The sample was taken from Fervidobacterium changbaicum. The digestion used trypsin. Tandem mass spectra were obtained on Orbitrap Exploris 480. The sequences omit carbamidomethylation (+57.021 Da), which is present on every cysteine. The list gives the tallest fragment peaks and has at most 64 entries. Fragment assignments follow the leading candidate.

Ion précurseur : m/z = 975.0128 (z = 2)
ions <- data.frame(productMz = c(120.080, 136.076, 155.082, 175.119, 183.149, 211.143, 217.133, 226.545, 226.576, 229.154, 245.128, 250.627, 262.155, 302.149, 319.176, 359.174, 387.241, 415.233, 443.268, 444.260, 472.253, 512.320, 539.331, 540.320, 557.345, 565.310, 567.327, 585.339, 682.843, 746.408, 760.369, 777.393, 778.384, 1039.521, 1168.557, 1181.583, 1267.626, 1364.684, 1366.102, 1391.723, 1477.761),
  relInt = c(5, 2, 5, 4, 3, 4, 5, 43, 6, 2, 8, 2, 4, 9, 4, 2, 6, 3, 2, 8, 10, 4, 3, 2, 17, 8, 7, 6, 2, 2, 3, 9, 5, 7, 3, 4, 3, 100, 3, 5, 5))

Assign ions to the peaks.
175.12,y1 +R
565.31,y4 +QYV
777.39,y6 +PD
1039.52,y8 +YV
1168.56,y9 +E
1267.63,y10 +V
1364.68,y11 +P
682.84,y11 2+
1477.76,y12 +I
472.25,b5
585.34,b6 +I
760.37,y6-NH3
567.33,b6-H2O
444.26,a5
557.35,a6
155.08,int GP
183.15,int IP-CO
211.14,int IP
217.13,int PF-CO
245.13,int PF
302.15,int GPF
415.23,int LGPF
120.08,F immonium
136.08,Y immonium

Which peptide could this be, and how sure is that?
{"GLGPFIPVEYVPDQYVR": 0.99}

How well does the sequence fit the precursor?
The theoretical value, m/z 975.0120, yields a relative error of +0.8 ppm.

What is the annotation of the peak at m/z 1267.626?
m/z 1267.626 is due to y10, that is, the last 10 residues (VEYVPDQYVR), charge 1+.